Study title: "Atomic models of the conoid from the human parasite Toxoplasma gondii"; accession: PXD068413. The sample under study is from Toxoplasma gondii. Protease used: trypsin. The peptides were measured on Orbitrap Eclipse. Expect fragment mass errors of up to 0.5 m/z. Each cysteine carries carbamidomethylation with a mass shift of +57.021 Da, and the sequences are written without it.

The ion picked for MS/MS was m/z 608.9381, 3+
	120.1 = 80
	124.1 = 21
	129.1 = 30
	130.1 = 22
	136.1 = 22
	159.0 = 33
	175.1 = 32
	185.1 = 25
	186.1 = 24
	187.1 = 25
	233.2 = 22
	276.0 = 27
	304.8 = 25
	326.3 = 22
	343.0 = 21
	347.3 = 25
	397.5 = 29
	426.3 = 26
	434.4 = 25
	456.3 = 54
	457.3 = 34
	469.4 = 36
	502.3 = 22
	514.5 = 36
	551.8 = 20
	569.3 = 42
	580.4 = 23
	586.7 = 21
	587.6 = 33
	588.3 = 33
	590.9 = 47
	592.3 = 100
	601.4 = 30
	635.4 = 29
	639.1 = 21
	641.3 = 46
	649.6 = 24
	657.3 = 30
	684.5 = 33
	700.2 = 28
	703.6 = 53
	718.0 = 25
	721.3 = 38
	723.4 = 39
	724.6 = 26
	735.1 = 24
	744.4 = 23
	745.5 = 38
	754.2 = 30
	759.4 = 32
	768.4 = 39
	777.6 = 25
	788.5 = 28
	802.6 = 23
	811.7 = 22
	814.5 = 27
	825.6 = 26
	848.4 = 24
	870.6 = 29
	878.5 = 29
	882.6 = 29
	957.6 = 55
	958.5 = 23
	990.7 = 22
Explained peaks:
175.1 y1
592.3 y5
723.4 y6
957.6 y8
514.5 y13^3
304.8 b5^2
721.3 b6
551.8 b9^2
469.4 b8-H2O^2
120.1 imm. F
958.5 y8 iso1
Match: M(ox)HGHELFSFMGTVCR
Certainty: very strong
Molecular formula: C78H117N23O22S3
Theoretical neutral mass: 1823.7906 Da
Mass error: +1.0 ppm
Matched intensity: 24%
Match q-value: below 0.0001
Precursor neutral mass: 1823.792 Da